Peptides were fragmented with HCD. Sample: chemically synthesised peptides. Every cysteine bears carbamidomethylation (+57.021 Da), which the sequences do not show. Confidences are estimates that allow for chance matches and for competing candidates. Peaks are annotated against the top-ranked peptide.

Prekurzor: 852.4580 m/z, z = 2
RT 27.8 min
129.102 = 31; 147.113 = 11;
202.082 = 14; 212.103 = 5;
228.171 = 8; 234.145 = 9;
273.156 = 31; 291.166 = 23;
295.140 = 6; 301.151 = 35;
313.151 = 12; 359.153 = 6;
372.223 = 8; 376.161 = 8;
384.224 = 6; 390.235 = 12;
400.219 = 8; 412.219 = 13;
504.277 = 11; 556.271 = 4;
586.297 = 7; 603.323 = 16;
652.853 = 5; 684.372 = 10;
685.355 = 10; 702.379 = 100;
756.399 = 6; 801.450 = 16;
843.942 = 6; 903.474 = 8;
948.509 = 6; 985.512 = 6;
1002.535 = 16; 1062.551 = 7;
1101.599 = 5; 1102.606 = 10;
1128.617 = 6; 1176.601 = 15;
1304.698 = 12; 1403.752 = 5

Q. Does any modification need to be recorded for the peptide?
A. No, none.

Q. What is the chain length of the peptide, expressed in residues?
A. Residue count: 17.

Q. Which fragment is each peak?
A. y1 +K at 147.113, y2 +S at 234.145, y3 +G at 291.166, y4 +V at 390.235, y5 +N at 504.277, y7 +PT at 702.379, y8 +V at 801.450, y9 +F at 948.509, y10 +N at 1062.551, y11 +N at 1176.601, y12 +K at 1304.698, y12^2 at 652.853, y13 +V at 1403.752, b3 +SGG at 202.082, b4 +V at 301.151, b5 +V at 400.219, b8 +KNN at 756.399, b9 +F at 903.474, b10 +V at 1002.535, y1-H2O at 129.102, y3-H2O at 273.156, y4-H2O at 372.223, y7-H2O at 684.372, y7-NH3 at 685.355, b10-NH3 at 985.512, prec-NH3^2 at 843.942, int. VK at 228.171, int. PTN-H2O at 295.140, int. PTN at 313.151, int. NNF at 376.161, int. VPTN at 412.219, int. PTNVGS at 556.271

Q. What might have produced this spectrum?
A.
- SGGVVKNNFVPTNVGSK [0.99]

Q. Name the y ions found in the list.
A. y1, y2, y3, y4, y5, y7, y8, y9, y10, y11, y12 and y13.

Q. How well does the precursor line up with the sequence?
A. Computed m/z 852.4574, giving +0.7 ppm error.